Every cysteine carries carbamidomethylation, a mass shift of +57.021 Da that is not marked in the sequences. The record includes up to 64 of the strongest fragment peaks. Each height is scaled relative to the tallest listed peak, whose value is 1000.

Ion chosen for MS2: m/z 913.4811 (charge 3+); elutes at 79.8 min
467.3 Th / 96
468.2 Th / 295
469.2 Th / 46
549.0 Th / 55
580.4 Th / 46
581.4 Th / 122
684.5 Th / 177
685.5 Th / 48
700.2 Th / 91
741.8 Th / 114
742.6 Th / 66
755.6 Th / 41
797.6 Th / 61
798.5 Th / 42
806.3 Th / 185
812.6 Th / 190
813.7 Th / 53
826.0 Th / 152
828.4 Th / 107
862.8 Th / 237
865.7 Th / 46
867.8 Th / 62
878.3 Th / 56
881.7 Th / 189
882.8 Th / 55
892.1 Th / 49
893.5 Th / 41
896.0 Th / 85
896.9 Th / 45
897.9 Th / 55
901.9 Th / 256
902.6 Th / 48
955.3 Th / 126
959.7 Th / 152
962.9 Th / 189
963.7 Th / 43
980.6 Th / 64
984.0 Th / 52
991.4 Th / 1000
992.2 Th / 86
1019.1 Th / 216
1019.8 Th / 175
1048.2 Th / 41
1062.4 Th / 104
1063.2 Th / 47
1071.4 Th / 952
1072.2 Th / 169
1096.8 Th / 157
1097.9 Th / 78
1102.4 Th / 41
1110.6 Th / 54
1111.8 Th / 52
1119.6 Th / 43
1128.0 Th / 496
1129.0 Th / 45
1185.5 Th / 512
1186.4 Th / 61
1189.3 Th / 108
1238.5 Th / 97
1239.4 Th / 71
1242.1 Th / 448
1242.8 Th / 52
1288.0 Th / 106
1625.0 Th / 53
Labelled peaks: 684.5 y6, 755.6 y7 +A, 812.6 y8 +G, 959.7 y9 +F, 1096.8 y10 +H, 549.0 y10++, 741.8 y13++ +CLI, 806.3 y14++ +Q, 862.8 y15++ +L, 962.9 y17++ +SL, 991.4 y18++ +G, 1071.4 y19++ +C, 1128.0 y20++ +L, 1185.5 y21++ +D, 1242.1 y22++ +I, 828.4 y22+++, 902.6 b8, 467.3 b4-H2O, 468.2 b4-NH3, 580.4 b5-H2O, 581.4 b5-NH3, 1110.6 b10-H2O, 700.2 b12-H2O++, 881.7 b15-H2O++, 955.3 b16-H2O++, 1019.1 b18-H2O++, 1288.0 b23-H2O++, 469.2 b4-NH3 13C, 685.5 y6 13C, 813.7 y8 13C, 1097.9 y10 13C
Top hit: QQIDLCGSLLQCLIHFGAPQNVVK 90%
Mods: only the fixed ones | Molecular formula: C120H196N34O35S2 | Monoisotopic mass: 2737.4044 Da | Precursor error: +6.2 ppm | Share of listed intensity explained: 73% | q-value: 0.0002 | Species: Trypanosoma brucei | Residues the ladder does not order: C12-I14, P19-K24

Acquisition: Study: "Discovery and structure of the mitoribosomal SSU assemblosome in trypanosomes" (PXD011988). This one is from Trypanosoma brucei brucei TREU927. Sample conditions: strain: TREU927; material: affinity-purified mitoribosomal small subunit assembly intermediate. Enzyme: trypsin. Acquisition was done on LTQ Orbitrap Elite. Fragment tolerance: 0.5 m/z.